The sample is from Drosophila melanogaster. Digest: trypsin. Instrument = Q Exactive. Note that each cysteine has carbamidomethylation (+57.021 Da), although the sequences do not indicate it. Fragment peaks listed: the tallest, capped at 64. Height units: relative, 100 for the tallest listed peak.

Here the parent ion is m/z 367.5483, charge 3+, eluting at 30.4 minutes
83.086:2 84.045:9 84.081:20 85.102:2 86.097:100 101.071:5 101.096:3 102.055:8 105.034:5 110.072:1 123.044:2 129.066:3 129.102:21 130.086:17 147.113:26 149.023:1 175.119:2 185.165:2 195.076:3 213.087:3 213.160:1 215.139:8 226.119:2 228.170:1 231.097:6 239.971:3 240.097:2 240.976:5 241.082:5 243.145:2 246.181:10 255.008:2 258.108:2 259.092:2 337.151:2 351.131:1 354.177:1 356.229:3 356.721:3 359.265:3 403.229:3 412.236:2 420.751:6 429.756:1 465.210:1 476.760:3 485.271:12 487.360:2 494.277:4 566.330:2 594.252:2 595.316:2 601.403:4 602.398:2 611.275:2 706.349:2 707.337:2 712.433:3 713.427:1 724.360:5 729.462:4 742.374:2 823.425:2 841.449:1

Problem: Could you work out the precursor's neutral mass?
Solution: 1099.623 Da [(m/z − 1.00728) × 3].

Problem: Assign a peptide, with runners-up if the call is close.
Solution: IEEQNKIVK (prob. 99%)

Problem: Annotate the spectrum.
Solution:
immonium E-H2O: 84.045
immonium K-NH3: 84.081
immonium L/I: 86.097
immonium Q: 101.071
immonium E: 102.055
y1-H2O: 129.102
y1-NH3: 130.086
y1: 147.113
int(IV-CO): 185.165
int(IV): 213.160
a2: 215.139
y2-H2O: 228.170
int(EE-CO): 231.097
int(EQ-H2O): 240.097
int(EE-H2O): 241.082
int(NK): 243.145
y2: 246.181
int(EQ): 258.108
int(EE): 259.092
int(NKI): 356.229
y6-NH3^2+: 356.721
y3: 359.265
y7-H2O^2+: 420.751
y7^2+: 429.756
y8-H2O^2+: 485.271
y4: 487.360
y8^2+: 494.277
y5: 601.403
y6-NH3: 712.433
b6-H2O: 724.360
y6: 729.462
b6: 742.374

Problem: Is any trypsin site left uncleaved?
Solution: 1 altogether: after K6.

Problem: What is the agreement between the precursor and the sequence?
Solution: The theoretical value, m/z 367.5485, yields a relative error of -0.6 ppm.

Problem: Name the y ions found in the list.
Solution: y1, y2, y3, y4, y5, y6, y7 and y8.